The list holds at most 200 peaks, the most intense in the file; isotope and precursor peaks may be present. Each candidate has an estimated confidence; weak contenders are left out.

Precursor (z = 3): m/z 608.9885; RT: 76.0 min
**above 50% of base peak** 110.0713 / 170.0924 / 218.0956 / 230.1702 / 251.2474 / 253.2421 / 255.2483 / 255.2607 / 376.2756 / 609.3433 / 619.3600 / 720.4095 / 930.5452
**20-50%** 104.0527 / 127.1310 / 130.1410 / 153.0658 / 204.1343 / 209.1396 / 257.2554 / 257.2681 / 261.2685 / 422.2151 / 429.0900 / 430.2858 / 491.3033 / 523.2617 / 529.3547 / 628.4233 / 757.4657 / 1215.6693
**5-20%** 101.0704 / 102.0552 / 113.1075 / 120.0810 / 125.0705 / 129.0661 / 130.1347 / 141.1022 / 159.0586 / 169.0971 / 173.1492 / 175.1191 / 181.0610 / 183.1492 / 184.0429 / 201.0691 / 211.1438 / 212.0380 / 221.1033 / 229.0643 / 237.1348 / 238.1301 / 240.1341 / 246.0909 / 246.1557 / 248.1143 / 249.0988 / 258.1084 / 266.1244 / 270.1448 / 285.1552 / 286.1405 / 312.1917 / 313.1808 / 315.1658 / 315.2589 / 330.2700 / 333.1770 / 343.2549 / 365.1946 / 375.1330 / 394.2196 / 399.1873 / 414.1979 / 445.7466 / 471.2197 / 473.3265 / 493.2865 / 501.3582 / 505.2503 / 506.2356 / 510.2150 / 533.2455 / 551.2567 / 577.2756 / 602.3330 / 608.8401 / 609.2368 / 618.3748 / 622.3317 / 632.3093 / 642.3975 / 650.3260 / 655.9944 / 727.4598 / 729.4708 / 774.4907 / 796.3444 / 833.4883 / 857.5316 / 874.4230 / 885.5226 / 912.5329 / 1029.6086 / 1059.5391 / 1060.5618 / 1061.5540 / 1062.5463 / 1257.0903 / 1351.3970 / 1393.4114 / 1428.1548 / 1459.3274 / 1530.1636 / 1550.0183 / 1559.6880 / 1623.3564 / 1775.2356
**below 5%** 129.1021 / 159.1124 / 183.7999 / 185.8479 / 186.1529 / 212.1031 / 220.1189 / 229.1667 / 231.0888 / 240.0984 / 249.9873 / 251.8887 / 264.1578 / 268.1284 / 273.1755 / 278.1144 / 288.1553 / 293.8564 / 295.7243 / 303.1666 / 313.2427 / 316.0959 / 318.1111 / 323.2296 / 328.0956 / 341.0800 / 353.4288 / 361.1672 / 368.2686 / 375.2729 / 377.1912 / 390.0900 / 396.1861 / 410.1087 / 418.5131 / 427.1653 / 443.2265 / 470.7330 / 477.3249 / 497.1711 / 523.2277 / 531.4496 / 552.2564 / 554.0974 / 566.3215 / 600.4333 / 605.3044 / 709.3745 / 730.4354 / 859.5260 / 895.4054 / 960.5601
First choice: NMEGVQHVPLTQDK[TMT6plex]
Reliability: near certain, 99%
Modifications: a TMT 6/10/11-plex tag on K14
Mass error: +1.9 ppm
Explained intensity: 34%
Bond coverage: 9 of 13
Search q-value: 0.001
Taxon: Cyprinodon variegatus
Order not fixed by the main ion series: N1-M2, G4-H7
Labelled peaks: 101.07: immonium Q | 102.06: immonium E | 104.05: immonium M | 110.07: immonium H | 127.13: reporter ion | 130.13: reporter ion | 130.14: reporter ion | 218.10: a2 | 229.06: b2-NH3 | 230.17: tag ion | 246.09: b2 | 246.16: y2 2+ | 268.13: int. EGV-H2O | 285.16: int. GVQ | 286.14: int. EGV | 312.19: int. PLT | 318.11: int. MEG | 365.19: int. VQH | 375.13: b3 | 376.28: y1 | 414.20: int. EGVQ | 422.22: int. GVQH | 491.30: y2 | 602.33: y3-NH3 | 619.36: y3 | 720.41: y4 | 796.34: b7 | 833.49: y5 | 895.41: b8 | 912.53: y6-H2O | 930.55: y6 | 1029.61: y7

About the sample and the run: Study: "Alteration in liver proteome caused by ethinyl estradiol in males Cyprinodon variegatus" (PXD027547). The sample under study is from Cyprinodon variegatus. Sample conditions: run type: fraction series; material: liver; sex: male; TMT mix: 5 ethinyl estradiol 100 ng/L pools and 5 solvent control (DMSO) pools; time: 7 days exposure. Enzyme used for proteolysis: trypsin. Tandem mass spectra were obtained on LTQ Orbitrap Elite.